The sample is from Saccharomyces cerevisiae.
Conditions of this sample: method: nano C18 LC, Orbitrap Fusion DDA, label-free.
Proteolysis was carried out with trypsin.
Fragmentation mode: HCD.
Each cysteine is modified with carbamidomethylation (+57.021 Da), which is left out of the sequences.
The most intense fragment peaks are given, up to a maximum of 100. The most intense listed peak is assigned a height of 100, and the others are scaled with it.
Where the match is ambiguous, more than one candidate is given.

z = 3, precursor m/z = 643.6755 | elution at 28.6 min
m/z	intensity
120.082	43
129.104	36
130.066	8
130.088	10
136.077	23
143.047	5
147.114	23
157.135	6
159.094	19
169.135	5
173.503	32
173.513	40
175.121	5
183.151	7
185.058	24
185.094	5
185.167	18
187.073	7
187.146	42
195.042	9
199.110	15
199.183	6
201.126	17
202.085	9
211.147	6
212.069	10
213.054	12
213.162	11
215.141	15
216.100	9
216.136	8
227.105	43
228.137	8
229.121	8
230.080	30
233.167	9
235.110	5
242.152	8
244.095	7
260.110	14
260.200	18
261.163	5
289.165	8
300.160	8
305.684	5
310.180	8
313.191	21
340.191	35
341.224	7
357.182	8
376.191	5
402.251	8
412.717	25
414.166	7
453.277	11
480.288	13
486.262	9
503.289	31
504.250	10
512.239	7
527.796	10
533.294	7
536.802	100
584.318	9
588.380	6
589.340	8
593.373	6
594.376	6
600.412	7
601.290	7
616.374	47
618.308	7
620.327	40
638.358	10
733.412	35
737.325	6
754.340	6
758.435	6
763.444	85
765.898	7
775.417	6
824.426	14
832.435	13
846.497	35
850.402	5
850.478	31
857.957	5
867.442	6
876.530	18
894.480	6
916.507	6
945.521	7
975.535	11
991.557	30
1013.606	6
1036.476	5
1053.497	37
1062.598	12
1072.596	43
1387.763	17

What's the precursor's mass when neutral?
Applying (m/z − 1.00728) × 3 yields 1928.005 Da.

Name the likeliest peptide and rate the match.
  DNPSKPDIADIFINELK - 99%

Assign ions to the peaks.
120.082 immonium F; 129.104 y1-H2O; 130.088 y1-NH3; 147.114 y1; 202.085 a2; 212.069 b2-H2O; 213.054 b2-NH3; 230.080 b2; 260.200 y2; 300.160 internal DIA; 313.191 internal PSK; 357.182 internal INE; 376.191 internal DIF; 414.166 b4; 486.262 y4-NH3; 503.289 y4; 504.250 internal FINE; 512.239 internal PDIAD; 616.374 y5; 638.358 internal PSKPDI; 737.325 b7-NH3; 754.340 b7; 758.435 y13(2+); 763.444 y6; 850.402 b8-NH3; 850.478 y15(2+); 876.530 y7; 991.557 y8; 1036.476 b10-NH3; 1053.497 b10; 1062.598 y9; 1387.763 y12